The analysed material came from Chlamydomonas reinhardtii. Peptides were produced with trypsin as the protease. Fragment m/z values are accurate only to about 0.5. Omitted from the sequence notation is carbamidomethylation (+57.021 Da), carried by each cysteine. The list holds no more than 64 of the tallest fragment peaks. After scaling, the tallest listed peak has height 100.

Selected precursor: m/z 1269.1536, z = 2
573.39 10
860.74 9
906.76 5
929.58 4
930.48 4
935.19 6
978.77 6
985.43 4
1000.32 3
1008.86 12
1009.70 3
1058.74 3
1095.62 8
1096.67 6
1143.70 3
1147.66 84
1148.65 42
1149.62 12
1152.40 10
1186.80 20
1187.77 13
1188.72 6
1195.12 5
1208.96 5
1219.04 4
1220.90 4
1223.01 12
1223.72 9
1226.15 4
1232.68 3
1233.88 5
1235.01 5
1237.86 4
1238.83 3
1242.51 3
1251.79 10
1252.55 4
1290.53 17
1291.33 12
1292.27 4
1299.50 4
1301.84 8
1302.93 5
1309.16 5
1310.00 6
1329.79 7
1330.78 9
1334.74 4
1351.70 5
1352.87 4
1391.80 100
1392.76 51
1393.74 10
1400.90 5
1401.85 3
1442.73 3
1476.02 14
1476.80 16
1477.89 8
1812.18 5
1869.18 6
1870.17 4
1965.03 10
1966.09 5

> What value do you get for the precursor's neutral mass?
Multiplying (m/z − 1.00728) by 2 gives a neutral mass of 2536.293 Da.

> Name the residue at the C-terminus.
Arginine (R)

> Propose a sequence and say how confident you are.
YAGTEFGPSNLVDKEKLDIVVSR
Chance of being right: 0.99
Also possible: nothing close

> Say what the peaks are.
573.39 = y5, 929.58 = y8, 1058.74 = y9, 1186.80 = y10, 1301.84 = y11, 1400.90 = y12, 1812.18 = y16, 906.76 = y16(2+), 1869.18 = y17, 935.19 = y17(2+), 1008.86 = y18(2+), 1152.40 = y21(2+), 1351.70 = b13, 1965.03 = b18, 1334.74 = b13-NH3, 1187.77 = y10+i, 1302.93 = y11+i, 1352.87 = b13+i, 1401.85 = y12+i, 1870.17 = y17+i, 1966.09 = b18+i

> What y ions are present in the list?
y5, y8, y9, y10, y11, y12, y16, y17, y18 and y21.